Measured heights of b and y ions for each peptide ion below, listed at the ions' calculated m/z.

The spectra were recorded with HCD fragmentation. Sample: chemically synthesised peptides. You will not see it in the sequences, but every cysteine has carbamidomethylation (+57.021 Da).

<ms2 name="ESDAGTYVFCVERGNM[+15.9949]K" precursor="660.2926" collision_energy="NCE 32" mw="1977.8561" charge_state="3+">
<mz_array>788.866 578.766 709.831 628.300 1156.524 147.113 1009.455 824.385 760.355 750.356 505.231 881.898 849.425 294.148 621.314 332.109 1255.592 925.414 217.082 465.213</mz_array>
<intensity_array>1000 814 814 771 587 564 412 348 290 272 228 223 220 203 188 166 161 148 145 87</intensity_array>
<assignment>"y13++" "y9++" "y11++" "y10++" "y9" "y1" "y8" "y14++" "y12++" "y6" "y8++" "y15++" "y7" "y2" "y5" "b3" "y10" "y16++" "b2" "y4"</assignment>
</ms2>

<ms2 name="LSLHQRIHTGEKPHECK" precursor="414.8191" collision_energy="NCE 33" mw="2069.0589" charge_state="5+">
<mz_array>307.143 540.607 586.294 147.113 670.298 335.652 436.186 573.245 424.759 201.123 543.256 848.510 287.126</mz_array>
<intensity_array>1000 930 907 739 606 487 431 368 307 284 273 217 155</intensity_array>
<assignment>"y2" "y13+++" "y14+++" "y1" "y5" "y5++" "y3" "y4" "b7++" "b2" "y9++" "b7" "y4++"</assignment>
</ms2>

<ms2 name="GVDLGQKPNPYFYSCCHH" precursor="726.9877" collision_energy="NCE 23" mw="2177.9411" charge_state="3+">
<mz_array>897.877 1012.443 1011.933 863.292 1010.361 272.124 700.229 909.479 635.742 954.419 157.097 385.208 432.150 503.769 805.337 505.684 658.835 741.290 585.301 1169.595 350.618 613.197 455.243 1481.573</mz_array>
<intensity_array>1000 788 756 504 485 370 274 244 225 207 165 145 144 125 123 112 112 95 95 92 90 66 66 61</intensity_array>
<assignment>"y14++" "b17++" "y16++" "y6" "y7" "b3" "y5" "b9" "y9++" "y15++" "b2" "b4" "y6++" "b10++" "y12++" "y7++" "b12++" "y11++" "b11++" "b11" "y5++" "y4" "b9++" "y11"</assignment>
</ms2>

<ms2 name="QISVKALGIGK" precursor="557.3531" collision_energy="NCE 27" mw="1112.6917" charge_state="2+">
<mz_array>872.556 204.134 686.456 242.150 558.361 436.782 374.240 147.113 493.324 785.524 487.324 329.182 317.218 910.572 985.640 556.345 484.300 967.594 393.266 244.166 740.466 428.250 343.732 627.382 797.488</mz_array>
<intensity_array>1000 446 302 299 285 270 164 142 139 111 95 57 51 48 48 42 41 36 27 23 23 23 21 19 14</intensity_array>
<assignment>"y9" "y2" "y7" "b2" "y6" "y9++" "y4" "y1" "y10++" "y8" "y5" "b3" "y3" "b9" "y10" "b5" "b10++" "b10" "y8++" "y5++" "b7" "b4" "y7++" "b6" "b8"</assignment>
</ms2>

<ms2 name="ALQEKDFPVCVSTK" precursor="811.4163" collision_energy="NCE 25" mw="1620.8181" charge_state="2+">
<mz_array>790.413 1052.508 719.356 937.481 832.420 1309.646 335.193 1180.603 685.352 313.187 442.230 1287.640 147.113 1028.541 594.292 775.898 434.261 248.160 185.128 1188.572 590.805 570.325 1374.672 594.790</mz_array>
<intensity_array>1000 969 705 565 519 514 494 493 458 379 354 261 260 249 246 240 206 200 189 173 114 106 94 75</intensity_array>
<assignment>"y7" "y9" "y12++" "y8" "b7" "y11" "y3" "y10" "b6" "b3" "b4" "b11" "y1" "b9" "y5" "y13++" "y4" "y2" "b2" "b10" "y10++" "b5" "b12" "b10++"</assignment>
</ms2>